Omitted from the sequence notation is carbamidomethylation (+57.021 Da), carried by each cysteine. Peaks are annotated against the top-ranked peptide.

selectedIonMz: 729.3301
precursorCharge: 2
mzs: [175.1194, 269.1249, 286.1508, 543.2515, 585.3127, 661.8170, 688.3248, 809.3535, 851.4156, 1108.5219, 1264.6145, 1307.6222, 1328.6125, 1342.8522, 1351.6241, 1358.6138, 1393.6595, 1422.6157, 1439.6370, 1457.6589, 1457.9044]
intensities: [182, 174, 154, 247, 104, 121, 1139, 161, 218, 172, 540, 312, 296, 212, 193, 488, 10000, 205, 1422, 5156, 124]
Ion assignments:
m/z 175.1194: y1
m/z 1328.6125: y10
m/z 286.1508: b2
m/z 543.2515: b4
m/z 809.3535: b6
m/z 585.3127: y5-CH4SO
m/z 851.4156: y7-CH4SO
m/z 1264.6145: y10-CH4SO
m/z 269.1249: b2-NH3
m/z 1457.6589: p
Match: ERQEHEM[Oxidation]VNNR
Reliability: 90%
Lower-ranked matches: n/a
PTMs: oxidation on M7
Calculated mass: 1456.6477 Da
Explained intensity: 33%
Bond coverage: 5 of 10
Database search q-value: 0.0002
Measured neutral mass: 1456.646 Da
Residues whose order the peaks leave open: Q3-E4, H5-E6, M7-N10

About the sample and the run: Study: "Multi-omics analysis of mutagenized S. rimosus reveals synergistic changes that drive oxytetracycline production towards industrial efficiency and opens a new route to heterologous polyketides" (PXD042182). The sample was sourced from Streptomyces rimosus subsp. rimosus. Sample conditions: material: cells. The peptides come from proteins digested with trypsin. Analysis was carried out on Q Exactive HF. Multiply charged fragments may be listed at their singly charged m/z, since the data were charge-deconvoluted.